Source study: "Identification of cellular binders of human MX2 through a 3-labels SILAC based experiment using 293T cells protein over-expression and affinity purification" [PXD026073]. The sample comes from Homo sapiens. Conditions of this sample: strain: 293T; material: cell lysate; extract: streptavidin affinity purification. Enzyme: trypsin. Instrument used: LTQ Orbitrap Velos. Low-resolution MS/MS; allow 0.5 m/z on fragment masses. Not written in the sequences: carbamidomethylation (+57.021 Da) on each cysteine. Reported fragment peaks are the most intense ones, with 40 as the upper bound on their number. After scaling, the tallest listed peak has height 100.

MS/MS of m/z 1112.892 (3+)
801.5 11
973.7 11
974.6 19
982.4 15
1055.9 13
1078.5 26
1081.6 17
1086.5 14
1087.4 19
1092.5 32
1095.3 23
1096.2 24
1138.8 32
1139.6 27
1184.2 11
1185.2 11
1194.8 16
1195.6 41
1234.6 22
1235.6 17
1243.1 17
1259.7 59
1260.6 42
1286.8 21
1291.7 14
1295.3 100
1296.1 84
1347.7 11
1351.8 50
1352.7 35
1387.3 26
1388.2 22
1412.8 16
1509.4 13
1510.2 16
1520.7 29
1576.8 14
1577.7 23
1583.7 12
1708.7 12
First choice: TAFDEAIAELDTLSEESYK(+8.01)DSTLIM(+15.99)QLLR(+10.01)
P(correct): 0.90
Modified residues: a heavy SILAC label on K19, oxidation on M25 and a heavy SILAC label on R29
Calculated monoisotopic mass: 3335.6449 Da
Bond coverage: 8 of 28
Precursor neutral mass: 3335.654 Da
Fragment matches:
y19++: 1138.8
y21++: 1259.7
y22++: 1295.3
y24++: 1387.3
y26++: 1509.4
y27+++: 1055.9
b27++: 1520.7
b28++: 1576.8
y13++ or b8-H2O: 801.5
y11 or y23++: 1351.8